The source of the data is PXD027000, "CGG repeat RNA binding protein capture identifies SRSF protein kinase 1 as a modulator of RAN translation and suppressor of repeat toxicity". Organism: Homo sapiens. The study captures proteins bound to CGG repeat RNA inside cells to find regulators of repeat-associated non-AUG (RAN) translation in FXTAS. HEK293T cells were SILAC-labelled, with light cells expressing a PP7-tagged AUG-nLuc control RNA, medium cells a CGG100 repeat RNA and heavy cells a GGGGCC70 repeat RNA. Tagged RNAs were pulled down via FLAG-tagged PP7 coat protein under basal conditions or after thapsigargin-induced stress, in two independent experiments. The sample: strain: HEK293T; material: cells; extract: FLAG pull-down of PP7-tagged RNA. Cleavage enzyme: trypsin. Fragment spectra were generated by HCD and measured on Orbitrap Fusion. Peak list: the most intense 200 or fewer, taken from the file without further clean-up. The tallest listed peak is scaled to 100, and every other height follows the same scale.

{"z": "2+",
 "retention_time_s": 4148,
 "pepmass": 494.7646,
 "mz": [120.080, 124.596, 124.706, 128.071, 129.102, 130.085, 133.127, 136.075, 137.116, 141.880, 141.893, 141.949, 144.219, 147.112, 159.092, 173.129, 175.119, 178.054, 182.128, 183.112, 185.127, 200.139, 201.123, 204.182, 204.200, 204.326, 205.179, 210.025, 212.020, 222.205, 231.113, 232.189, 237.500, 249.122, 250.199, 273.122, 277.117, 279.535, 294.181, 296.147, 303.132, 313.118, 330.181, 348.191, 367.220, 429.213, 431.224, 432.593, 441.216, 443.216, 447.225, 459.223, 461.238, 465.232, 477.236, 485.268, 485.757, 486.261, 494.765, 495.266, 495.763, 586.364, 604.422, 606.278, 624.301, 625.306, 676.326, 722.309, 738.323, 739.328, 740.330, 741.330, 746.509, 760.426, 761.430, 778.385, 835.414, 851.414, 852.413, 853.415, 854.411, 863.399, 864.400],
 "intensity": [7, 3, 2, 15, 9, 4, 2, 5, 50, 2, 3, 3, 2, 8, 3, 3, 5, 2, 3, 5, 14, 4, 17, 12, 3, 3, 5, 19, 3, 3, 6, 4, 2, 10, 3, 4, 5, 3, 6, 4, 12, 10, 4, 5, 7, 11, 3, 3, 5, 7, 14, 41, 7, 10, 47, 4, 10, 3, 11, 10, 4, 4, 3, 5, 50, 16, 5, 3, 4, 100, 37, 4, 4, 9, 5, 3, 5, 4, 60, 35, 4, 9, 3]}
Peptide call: K(+8)IDYFER(+10)
Probability: 0.99
Modifications: a heavy SILAC label on K1 and a heavy SILAC label on R7
Elemental formula: C33[13C]12H67N5[15N]6O13
Error: +0.2 ppm
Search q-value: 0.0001
Organism: Homo sapiens
Neutral mass: 987.515 Da
Order not fixed by the main ion series: F5-E6
Fragment assignments:
imm. F	120.08
imm. Y	136.08
y1	185.13
a2	222.21
b2-H2O	232.19
b2	250.20
y3	461.24
precursor-H2O 2+	485.76
precursor-H2O 2+ M+1	486.26
precursor 2+	494.77
precursor 2+ M+1	495.27
y4	624.30
y4 M+1	625.31
y5	739.33
y5 M+1	740.33
y5 M+2	741.33
y6	852.41
y6 M+1	853.42
y6 M+2	854.41